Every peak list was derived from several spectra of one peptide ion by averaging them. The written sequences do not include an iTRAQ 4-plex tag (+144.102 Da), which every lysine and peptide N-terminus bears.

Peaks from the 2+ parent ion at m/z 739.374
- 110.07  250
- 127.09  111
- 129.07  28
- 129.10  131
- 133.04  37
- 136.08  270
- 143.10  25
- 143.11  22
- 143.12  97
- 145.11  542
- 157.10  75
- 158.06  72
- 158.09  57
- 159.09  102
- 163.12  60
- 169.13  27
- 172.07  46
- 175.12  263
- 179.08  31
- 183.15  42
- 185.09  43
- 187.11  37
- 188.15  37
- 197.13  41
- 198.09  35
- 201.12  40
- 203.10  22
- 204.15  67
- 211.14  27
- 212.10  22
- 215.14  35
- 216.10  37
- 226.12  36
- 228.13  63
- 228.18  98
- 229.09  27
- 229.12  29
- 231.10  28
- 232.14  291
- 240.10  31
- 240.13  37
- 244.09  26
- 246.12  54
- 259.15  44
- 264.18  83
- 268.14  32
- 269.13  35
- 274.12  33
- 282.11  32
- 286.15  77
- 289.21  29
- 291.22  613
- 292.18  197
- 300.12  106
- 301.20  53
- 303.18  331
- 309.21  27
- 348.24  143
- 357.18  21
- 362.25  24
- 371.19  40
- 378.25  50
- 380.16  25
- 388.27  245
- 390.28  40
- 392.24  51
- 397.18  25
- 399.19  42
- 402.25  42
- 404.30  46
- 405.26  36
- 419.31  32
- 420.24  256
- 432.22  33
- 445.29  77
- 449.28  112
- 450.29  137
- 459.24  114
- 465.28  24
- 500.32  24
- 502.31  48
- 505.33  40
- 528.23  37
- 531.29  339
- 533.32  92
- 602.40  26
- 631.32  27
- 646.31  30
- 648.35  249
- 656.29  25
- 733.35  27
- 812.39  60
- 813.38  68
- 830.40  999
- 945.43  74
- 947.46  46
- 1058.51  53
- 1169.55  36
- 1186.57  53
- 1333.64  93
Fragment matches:
145.11  tag ion
158.09  y1-NH3
175.12  y1
264.18  a1
282.11  int(DPS-H2O)
286.15  y2-NH3
292.18  b1
300.12  int(DPS)
303.18  y2
357.18  int(QID)
392.24  a2
399.19  int(PSDV)
420.24  b2
432.22  y3
505.33  a3
528.23  int(PSDVE)
531.29  y4
533.32  b3
631.32  b4-NH3
646.31  y5
648.35  b4
656.29  int(PSDVEQ)
733.35  y6
812.39  y7-H2O
813.38  y7-NH3
830.40  y7
945.43  y8
947.46  b7
1058.51  y9
1169.55  y10-NH3
1186.57  y10
Leading candidate: FQIDPSDVEQR
Confidence: 99%
PTMs: only the fixed ones | Explained intensity: 47% | Bonds covered: 10 of 10 | Order not shown by the fragments: none

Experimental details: Organism: Plasmodium falciparum. MS/MS fragmentation: HCD.